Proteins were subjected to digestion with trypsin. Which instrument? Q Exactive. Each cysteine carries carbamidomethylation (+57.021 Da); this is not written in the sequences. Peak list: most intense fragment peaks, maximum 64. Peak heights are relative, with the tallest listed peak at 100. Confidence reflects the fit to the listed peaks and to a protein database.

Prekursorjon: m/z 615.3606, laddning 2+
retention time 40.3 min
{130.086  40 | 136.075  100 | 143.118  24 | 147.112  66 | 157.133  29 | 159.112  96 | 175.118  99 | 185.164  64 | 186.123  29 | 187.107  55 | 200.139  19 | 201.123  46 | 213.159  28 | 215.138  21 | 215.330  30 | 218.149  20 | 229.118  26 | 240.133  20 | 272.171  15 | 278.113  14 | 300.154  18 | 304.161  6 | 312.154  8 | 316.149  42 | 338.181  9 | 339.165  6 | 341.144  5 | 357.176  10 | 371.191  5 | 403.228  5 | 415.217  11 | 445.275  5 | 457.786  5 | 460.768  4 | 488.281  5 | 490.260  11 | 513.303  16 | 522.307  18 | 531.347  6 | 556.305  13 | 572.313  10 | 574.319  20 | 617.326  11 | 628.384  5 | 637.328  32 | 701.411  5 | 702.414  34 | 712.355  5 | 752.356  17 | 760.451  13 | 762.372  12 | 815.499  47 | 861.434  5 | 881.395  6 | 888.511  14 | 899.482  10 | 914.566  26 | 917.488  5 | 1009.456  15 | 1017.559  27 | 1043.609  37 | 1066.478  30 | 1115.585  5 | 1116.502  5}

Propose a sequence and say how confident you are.
SVEVLKENLAK, near certain

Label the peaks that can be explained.
159.112 → a2
147.112 → y1
185.164 → int. VL-CO
187.107 → b2
815.499 → y7
201.123 → y2-NH3
316.149 → b3
130.086 → y1-NH3
1043.609 → y9
702.414 → y6
213.159 → int. VL
229.118 → int. VE
914.566 → y8
574.319 → y5
218.149 → y2
200.139 → y2-H2O
522.307 → y9^2+
513.303 → y9-H2O^2+
556.305 → y5-H2O
415.217 → b4
357.176 → int. ENL
899.482 → b8
339.165 → int. ENL-H2O
445.275 → y4
457.786 → y8^2+

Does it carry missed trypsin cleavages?
Count: 1. Location: after K6.